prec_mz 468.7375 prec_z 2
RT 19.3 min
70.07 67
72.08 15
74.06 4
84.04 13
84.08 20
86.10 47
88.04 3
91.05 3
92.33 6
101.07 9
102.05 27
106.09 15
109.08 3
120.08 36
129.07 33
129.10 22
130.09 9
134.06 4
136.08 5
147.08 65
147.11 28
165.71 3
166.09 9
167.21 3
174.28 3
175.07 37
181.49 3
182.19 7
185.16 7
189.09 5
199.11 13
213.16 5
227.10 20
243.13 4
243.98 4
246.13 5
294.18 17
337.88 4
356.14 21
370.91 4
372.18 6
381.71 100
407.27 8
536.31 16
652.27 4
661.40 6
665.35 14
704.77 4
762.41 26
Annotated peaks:
* 70.07 = immonium P
* 84.04 = immonium E-H2O
* 84.08 = immonium K-NH3
* 86.10 = immonium L/I
* 102.05 = immonium E
* 120.08 = immonium F
* 129.10 = y1-H2O+
* 130.09 = y1-NH3+
* 147.08 = a2+
* 147.11 = y1+
* 175.07 = b2+
* 199.11 = int PE-CO
* 227.10 = int PE
* 243.13 = int EL
* 294.18 = y2+
* 356.14 = int PEE
* 372.18 = int EEL
* 381.71 = y6++
* 407.27 = y3+
* 536.31 = y4+
* 665.35 = y5+
* 762.41 = y6+
Potential peptides:
- SSPEELFK: 99%
Elemental formula: C42H65N9O15
Theoretical neutral mass: 935.4600 Da
Precursor error: +0.5 ppm
Share of listed intensity explained: 78%
Bond coverage: 6 of 7
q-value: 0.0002
Order not fixed by the main ion series: none

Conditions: The sample: organism: Arabidopsis thaliana; strain: Columbia; material: native 2D gel piece of submerged culture medium; genotype: wild type; medium: B5 liquid medium with 1% sucrose; extract: in-gel Lys-C/trypsin digest. Proteins were digested with trypsin. Fragmentation by HCD; spectra measured on Q Exactive.